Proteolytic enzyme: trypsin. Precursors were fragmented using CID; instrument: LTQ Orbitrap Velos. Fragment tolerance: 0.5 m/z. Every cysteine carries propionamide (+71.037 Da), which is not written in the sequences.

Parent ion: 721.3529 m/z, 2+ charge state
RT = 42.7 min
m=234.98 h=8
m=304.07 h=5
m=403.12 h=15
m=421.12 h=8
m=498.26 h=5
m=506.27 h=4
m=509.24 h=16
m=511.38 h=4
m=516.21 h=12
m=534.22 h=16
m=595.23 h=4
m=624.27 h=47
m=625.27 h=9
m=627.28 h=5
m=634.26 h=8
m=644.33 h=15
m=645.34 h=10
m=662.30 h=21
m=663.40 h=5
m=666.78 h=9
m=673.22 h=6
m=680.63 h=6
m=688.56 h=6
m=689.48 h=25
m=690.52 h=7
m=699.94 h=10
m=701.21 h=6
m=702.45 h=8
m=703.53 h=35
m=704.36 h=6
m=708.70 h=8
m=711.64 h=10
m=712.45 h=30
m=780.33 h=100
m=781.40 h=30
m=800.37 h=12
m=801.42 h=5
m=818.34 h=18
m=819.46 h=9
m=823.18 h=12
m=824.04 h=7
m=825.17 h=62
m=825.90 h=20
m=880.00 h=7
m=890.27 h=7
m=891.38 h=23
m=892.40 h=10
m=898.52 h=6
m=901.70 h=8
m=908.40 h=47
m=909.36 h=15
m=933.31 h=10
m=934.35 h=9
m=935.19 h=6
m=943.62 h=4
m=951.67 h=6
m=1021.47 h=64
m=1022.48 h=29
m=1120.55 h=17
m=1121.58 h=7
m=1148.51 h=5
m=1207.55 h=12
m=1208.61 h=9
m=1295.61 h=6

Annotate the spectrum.
509.24 is y4 | 624.27 is y5 +D | 780.33 is y7 +GV | 908.40 is y8 +Q | 1021.47 is y9 +L | 511.38 is y9(2+) | 1120.55 is y10 +V | 1207.55 is y11 +S | 234.98 is b2 +M(ox)S | 421.12 is b4 +SV | 534.22 is b5 +L | 662.30 is b6 +Q | 818.34 is b8 +GV | 933.31 is b9 +D | 1148.51 is b11 +TN | 1295.61 is b12 +F | 891.38 is y8-NH3 | 595.23 is y11-H2O(2+) | 304.07 is b3-H2O | 403.12 is b4-H2O | 516.21 is b5-H2O | 644.33 is b6-H2O | 701.21 is b7-H2O | 800.37 is b8-H2O | 506.27 is a5 | 634.26 is a6 | 712.45 is precursor-H2O(2+) | 625.27 is y5 13C | 663.40 is b6 13C | 781.40 is y7 13C | 819.46 is b8 13C | 892.40 is y8-NH3 13C | 909.36 is y8 13C | 1022.48 is y9 13C | 1121.58 is y10 13C | 1208.61 is y11 13C

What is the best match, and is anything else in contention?
M(ox)SSVLQGVDTNFK, probability 0.99

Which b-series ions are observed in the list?
b2, b4, b5, b6, b8, b9, b11 and b12.